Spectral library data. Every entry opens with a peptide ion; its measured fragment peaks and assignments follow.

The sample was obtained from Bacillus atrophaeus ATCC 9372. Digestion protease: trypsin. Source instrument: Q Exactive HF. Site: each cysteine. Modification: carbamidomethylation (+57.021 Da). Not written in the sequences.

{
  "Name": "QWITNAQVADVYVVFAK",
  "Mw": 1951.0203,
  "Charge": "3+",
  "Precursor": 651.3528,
  "ions": [[136.076, 100, "imm Y"], [141.102, 13], [143.118, 14, "internal-VA-CO"], [147.112, 30, "y(1)"], [155.081, 15], [157.134, 34], [159.092, 22, "imm W"], [171.113, 18, "internal-VA"], [173.092, 16], [175.119, 24], [192.101, 18], [200.103, 22, "internal-AQ"], [201.087, 25], [215.139, 13, "internal-IT"], [216.099, 16, "internal-TN"], [218.150, 19, "y(2)"], [235.144, 19, "internal-VY-CO"], [237.123, 23], [263.138, 18, "internal-VY"], [278.154, 17], [282.146, 13], [286.139, 28, "internal-VAD"], [287.138, 12], [357.683, 27], [362.208, 18, "internal-VYV"], [365.218, 53, "y(3)"], [378.165, 14, "internal-DVY"], [388.204, 24], [411.207, 14, "b(3)-NH3"], [428.227, 18, "b(3)"], [464.288, 47, "y(4)"], [477.238, 22, "internal-DVYV"], [492.275, 15], [511.261, 12, "b(4)-H2O"], [529.313, 59], [532.275, 13], [548.273, 20], [563.354, 27, "y(5)"], [595.370, 15], [625.311, 40, "b(5)-H2O"], [626.304, 21], [643.324, 49, "b(5)"], [644.340, 41], [647.338, 17], [678.345, 21], [696.339, 14, "b(6)-H2O"], [697.331, 41, "b(6)-NH3"], [714.351, 19, "b(6)"], [726.421, 62, "y(6)"], [740.334, 13], [741.389, 64], [775.396, 61], [824.393, 23, "b(7)-H2O"], [828.419, 39], [828.903, 22], [842.416, 33, "b(7)"], [872.374, 25], [911.498, 47], [912.487, 19, "y(16)++"], [940.515, 48, "y(8)"], [957.530, 13], [1010.544, 19], [1011.551, 81, "y(9)"], [1110.602, 27]]
}
Confidence in the match: strong, 90%

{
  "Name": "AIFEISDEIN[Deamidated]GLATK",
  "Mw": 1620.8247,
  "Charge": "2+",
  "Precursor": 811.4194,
  "ions": [[120.072, 4], [120.081, 52, "imm F"], [129.102, 12, "y(1)-H2O"], [130.086, 4, "y(1)-NH3"], [136.076, 11], [147.112, 8, "y(1)"], [157.133, 42, "a(2)"], [175.119, 6], [185.110, 4], [185.128, 42, "b(2)"], [186.089, 4], [199.180, 7], [201.123, 4, "internal-IS"], [215.138, 4], [227.175, 6], [228.133, 4], [233.165, 5, "internal-IF-CO"], [246.091, 4], [248.160, 10, "y(2)"], [249.123, 23, "internal-FE-CO"], [261.159, 4, "internal-IF"], [274.187, 6], [277.118, 74, "internal-FE"], [277.152, 4], [287.175, 11], [291.165, 4], [314.172, 4], [319.197, 19, "y(3)"], [332.196, 28, "b(3)"], [341.218, 12], [348.155, 5], [390.202, 18, "internal-IFE"], [418.195, 5], [433.243, 14, "a(4)"], [461.239, 41, "b(4)"], [489.303, 33, "y(5)"], [495.256, 12], [546.327, 5, "a(5)"], [574.323, 4, "b(5)"], [604.331, 23, "y(6)"], [608.338, 5], [617.236, 4], [717.412, 16, "y(7)"], [773.448, 4], [778.436, 5], [789.372, 4], [801.362, 5], [805.700, 4], [806.043, 9], [806.373, 4], [846.457, 15, "y(8)"], [892.486, 7], [961.481, 27, "y(9)"], [1030.495, 8, "y(10)-H2O"], [1047.519, 4], [1048.514, 100, "y(10)"], [1078.584, 11], [1143.576, 4, "y(11)-H2O"], [1149.614, 7], [1161.598, 52, "y(11)"], [1272.626, 5, "y(12)-H2O"], [1290.646, 20, "y(12)"], [1394.693, 4], [1437.704, 17, "y(13)"]]
}
Confidence in the match: very strong, 99%